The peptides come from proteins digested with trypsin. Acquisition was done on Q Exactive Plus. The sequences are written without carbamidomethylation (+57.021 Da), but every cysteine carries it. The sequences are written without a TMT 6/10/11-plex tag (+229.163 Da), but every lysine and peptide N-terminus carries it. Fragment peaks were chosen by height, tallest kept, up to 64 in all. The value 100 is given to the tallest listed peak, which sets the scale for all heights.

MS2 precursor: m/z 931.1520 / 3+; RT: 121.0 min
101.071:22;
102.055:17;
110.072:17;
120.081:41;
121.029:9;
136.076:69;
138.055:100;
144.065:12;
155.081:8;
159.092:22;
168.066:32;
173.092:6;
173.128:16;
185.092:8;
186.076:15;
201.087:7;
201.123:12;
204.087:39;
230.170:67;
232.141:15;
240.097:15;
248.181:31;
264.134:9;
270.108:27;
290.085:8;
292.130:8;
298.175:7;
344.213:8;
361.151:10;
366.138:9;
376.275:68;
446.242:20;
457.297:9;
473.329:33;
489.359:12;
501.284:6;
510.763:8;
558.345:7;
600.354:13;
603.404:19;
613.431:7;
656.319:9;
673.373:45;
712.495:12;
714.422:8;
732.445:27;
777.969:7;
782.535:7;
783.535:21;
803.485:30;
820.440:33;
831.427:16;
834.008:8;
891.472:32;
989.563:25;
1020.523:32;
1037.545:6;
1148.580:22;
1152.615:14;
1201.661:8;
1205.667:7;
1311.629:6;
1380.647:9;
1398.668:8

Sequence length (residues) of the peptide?
Number of residues: 19.

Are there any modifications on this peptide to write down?
No, none to report.

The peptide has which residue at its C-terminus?
That is lysine (K).

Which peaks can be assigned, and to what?
  136.076 Imm-Y
  376.275 y1
  230.170 tag ion
  673.373 b4
  120.081 Imm-F
  820.440 b5
  1020.523 b7
  891.472 b6
  803.485 y5
  732.445 y4
  989.563 y6
  1148.580 b8
  159.092 Imm-W
  101.071 Imm-Q
  603.404 y3
  102.055 Imm-E
  173.128 int SI-CO
  1152.615 y7
  489.359 y2
  201.123 int SI
  264.134 int QY-CO
  457.297 b2
  292.130 int QY
  1398.668 b10
  344.213 b1
  558.345 b3
  201.087 int AE
  1311.629 b9
  173.092 int AE-CO

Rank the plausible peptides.
NLTDFAEQYSIQYWAENLK 99%

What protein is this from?
Apolipoprotein B (APOB, A0A8I3S4D1), residues 2555 to 2573.

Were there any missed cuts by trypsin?
No site was missed.

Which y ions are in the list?
y1, y2, y3, y4, y5, y6 and y7.

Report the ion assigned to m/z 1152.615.
Peak at m/z 1152.615, assigned y7: the last 7 residues (YWAENLK), charge 1+.